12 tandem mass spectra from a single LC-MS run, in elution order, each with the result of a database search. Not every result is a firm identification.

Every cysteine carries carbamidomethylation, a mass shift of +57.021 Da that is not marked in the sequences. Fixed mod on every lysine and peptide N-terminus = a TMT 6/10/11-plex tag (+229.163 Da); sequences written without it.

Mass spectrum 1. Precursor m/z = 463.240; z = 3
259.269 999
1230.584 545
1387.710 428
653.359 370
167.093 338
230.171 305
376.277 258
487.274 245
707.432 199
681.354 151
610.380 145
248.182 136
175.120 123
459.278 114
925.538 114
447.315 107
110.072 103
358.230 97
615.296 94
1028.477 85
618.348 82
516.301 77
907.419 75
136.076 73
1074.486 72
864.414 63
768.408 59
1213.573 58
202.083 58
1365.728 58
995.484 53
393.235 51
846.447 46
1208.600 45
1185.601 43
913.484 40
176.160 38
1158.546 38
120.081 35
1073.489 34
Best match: QEETFYSVR, toss-up, 55%
Assignments:
- 120.081: immonium F
- 136.076: immonium Y
- 175.120: y1
- 230.171: cleaved tag
- 358.230: b1
- 459.278: a2
- 487.274: b2
- 1387.710: precursor

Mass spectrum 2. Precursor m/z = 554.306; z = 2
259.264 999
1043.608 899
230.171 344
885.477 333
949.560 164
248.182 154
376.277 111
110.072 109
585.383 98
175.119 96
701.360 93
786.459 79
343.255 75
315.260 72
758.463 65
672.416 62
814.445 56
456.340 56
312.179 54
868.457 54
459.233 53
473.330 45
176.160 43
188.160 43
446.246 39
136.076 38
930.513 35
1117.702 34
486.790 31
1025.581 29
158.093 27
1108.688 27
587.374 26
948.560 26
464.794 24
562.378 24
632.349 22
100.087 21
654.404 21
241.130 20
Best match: ILESNM[+15.9949]R, very likely, 90%
Assignments:
- 158.093: y1-NH3
- 175.119: y1
- 230.171: cleaved tag
- 315.260: a1
- 343.255: b1
- 456.340: b2
- 459.233: y4-CH4SO
- 585.383: b3
- 654.404: b4-H2O
- 672.416: b4
- 701.360: y6-CH4SO
- 758.463: a5
- 786.459: b5

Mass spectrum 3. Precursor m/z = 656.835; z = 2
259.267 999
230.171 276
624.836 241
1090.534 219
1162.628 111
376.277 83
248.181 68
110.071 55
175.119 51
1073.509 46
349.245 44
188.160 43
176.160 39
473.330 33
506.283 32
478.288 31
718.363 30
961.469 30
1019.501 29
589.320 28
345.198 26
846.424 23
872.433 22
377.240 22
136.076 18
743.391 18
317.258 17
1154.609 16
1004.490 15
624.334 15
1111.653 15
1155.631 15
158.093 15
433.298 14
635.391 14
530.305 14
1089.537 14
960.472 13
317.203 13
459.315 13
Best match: unknown

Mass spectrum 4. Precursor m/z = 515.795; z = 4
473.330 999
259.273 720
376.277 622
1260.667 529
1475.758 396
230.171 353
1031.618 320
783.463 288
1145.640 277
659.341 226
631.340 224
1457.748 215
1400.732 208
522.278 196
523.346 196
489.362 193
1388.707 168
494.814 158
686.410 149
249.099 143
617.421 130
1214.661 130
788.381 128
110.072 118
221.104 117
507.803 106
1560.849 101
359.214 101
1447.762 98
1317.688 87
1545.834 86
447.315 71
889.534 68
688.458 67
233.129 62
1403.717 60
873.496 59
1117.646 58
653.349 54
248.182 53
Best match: EYHEKNGTGLPK, likely, 75%
Assignments:
- 110.072: immonium H
- 230.171: cleaved tag
- 359.214: b1
- 376.277: y1
- 473.330: y2
- 522.278: b2
- 631.340: a3
- 659.341: b3
- 788.381: b4
- 1117.646: a5
- 1145.640: b5
- 1400.732: b8-NH3
- 1457.748: b9-NH3

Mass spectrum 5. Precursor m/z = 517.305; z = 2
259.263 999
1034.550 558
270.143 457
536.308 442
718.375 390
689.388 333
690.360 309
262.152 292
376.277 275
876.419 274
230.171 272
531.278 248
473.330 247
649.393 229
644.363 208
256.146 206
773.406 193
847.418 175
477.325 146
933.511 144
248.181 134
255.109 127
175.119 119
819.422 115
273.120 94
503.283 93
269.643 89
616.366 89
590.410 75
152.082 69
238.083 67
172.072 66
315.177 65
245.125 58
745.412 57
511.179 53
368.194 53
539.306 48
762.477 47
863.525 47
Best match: unassigned

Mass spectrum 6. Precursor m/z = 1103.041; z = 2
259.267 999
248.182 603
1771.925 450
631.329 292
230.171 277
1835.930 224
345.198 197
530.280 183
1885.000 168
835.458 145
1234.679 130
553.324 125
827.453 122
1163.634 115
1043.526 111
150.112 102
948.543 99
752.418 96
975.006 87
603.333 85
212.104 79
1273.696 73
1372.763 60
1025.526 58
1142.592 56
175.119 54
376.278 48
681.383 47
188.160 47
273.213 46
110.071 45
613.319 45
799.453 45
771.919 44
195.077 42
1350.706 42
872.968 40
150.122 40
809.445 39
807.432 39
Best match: no peptide assigned

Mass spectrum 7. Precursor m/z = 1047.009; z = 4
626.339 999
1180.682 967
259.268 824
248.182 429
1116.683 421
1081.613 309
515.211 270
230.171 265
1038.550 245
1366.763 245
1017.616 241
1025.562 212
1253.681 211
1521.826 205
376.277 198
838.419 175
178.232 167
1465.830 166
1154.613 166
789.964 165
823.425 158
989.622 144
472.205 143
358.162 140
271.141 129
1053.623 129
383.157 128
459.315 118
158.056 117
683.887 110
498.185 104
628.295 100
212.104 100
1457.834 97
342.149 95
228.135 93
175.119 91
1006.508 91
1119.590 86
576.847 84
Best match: unassigned

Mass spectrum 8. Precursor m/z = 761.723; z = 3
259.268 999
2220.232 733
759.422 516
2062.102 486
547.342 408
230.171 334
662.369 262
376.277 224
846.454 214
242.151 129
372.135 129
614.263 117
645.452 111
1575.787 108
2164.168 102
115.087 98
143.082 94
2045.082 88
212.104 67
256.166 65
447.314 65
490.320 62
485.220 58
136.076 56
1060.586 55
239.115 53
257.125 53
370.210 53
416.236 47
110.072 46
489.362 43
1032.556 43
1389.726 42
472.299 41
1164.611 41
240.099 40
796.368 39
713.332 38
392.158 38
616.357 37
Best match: no reliable match

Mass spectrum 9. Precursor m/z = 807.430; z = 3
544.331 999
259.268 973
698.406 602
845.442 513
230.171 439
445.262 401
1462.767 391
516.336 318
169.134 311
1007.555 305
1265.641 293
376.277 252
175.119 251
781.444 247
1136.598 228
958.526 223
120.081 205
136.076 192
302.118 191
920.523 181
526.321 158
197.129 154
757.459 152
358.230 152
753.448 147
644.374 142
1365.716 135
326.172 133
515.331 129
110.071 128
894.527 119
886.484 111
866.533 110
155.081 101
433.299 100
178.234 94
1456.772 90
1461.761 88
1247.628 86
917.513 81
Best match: unassigned

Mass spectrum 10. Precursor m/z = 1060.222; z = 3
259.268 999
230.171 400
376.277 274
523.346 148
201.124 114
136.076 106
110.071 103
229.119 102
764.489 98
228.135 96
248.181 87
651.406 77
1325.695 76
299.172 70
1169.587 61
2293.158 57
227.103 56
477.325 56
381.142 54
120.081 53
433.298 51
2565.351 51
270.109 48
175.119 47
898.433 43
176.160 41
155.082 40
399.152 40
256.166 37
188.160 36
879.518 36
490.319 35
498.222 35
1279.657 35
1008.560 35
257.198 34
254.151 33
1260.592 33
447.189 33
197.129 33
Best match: none found

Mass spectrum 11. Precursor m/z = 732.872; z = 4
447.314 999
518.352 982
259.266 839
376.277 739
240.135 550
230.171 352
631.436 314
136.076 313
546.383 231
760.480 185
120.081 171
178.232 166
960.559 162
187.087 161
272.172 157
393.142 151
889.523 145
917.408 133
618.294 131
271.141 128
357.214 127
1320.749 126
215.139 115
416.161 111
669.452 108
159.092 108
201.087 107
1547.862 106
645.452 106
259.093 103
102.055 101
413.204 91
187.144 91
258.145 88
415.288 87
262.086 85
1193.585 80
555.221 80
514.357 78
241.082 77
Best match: not identified

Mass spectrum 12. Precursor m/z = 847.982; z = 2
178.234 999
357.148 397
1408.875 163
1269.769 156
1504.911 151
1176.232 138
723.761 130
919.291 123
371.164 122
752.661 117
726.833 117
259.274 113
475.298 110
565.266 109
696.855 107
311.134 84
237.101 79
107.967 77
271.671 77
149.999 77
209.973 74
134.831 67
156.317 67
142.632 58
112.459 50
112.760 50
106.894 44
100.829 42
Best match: no peptide assigned

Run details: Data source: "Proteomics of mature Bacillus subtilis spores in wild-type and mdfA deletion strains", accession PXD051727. The sample was taken from Bacillus subtilis PY79. The protease here was trypsin. Spectrometer: Orbitrap Fusion.